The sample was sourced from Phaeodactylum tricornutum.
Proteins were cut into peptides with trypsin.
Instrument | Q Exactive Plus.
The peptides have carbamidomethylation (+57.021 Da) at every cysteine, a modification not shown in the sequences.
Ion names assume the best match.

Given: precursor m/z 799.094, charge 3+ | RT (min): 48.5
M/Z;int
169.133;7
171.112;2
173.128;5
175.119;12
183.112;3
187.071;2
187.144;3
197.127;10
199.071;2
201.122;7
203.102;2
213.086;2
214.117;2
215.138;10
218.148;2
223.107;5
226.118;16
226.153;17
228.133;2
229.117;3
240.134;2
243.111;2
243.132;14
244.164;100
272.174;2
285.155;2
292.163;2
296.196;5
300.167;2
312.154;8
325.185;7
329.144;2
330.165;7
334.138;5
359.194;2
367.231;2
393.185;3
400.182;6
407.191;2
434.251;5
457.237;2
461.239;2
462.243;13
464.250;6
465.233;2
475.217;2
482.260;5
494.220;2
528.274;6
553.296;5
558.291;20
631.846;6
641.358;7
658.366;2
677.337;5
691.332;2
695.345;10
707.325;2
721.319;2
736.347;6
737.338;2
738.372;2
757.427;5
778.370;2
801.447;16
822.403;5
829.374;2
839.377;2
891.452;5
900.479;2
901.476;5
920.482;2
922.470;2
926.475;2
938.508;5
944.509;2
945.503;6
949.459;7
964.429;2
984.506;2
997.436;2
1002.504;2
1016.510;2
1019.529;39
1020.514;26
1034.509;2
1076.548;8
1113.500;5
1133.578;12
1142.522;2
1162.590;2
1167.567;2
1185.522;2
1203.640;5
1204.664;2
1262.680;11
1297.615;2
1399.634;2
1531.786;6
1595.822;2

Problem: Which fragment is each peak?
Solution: 244.164 y2; 359.194 y3; 801.447 y7; 938.508 y8; 1262.680 y11; 631.846 y11 2+; 243.132 b2; 330.165 b3; 736.347 b6; 949.459 b9; 1133.578 b11; 945.503 b18 2+; 1076.548 b20 2+; 226.153 y2-H2O; 920.482 y8-H2O; 461.239 y8-NH3 2+; 312.154 b3-H2O; 475.217 b4-H2O; 558.291 b11-H2O 2+; 215.138 a2; 169.133 PV-CO internal; 171.112 VA internal; 197.127 PV internal; 213.086 DP internal; 214.117 GGV internal; 226.118 PQ internal; 228.133 QV internal; 285.155 GGVA internal; 292.163 YK internal; 296.196 PVV internal; 325.185 PQV internal; 329.144 DGGV internal; 407.191 YKD internal; 462.243 PQVH internal; 494.220 SYKD internal; 658.366 PQVHPV internal

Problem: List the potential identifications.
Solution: IESYKDGGVAIPQVHPVVFDPK (confidence 99%)